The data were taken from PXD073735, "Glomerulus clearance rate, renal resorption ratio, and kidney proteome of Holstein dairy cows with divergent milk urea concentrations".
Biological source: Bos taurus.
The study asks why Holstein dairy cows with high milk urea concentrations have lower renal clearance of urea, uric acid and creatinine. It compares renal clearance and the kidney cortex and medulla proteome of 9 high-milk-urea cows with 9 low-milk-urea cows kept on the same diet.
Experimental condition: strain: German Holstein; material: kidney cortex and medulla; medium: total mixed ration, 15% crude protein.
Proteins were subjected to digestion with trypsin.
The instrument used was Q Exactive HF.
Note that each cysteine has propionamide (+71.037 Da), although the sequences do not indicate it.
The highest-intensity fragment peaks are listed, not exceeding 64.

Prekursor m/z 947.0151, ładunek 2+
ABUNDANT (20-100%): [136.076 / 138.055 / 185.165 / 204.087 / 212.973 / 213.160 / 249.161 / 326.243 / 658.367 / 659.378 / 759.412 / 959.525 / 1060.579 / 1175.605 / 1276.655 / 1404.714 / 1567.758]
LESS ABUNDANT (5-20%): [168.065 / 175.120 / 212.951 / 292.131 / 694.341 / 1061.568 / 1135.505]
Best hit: IVLYQTDTSLTPWTVR (prob. 0.90)
Modified residues: none; Theoretical neutral mass: 1892.0044 Da; Matched intensity: 66%; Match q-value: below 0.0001; Measured neutral mass: 1892.016 Da; Order not fixed by the main ion series: I1-V2, S9-L10, P12-V15
Assignments: 213.160 = b2+, 658.367 = y5+, 1276.655 = y11+, 759.412 = y6+, 326.243 = b3+, 136.076 = Imm-Y, 1175.605 = y10+, 959.525 = y8+, 185.165 = a2+, 1567.758 = y13+, 1404.714 = y12+, 1060.579 = y9+, 175.120 = y1+, 292.131 = internal-YQ, 694.341 = y12-NH3++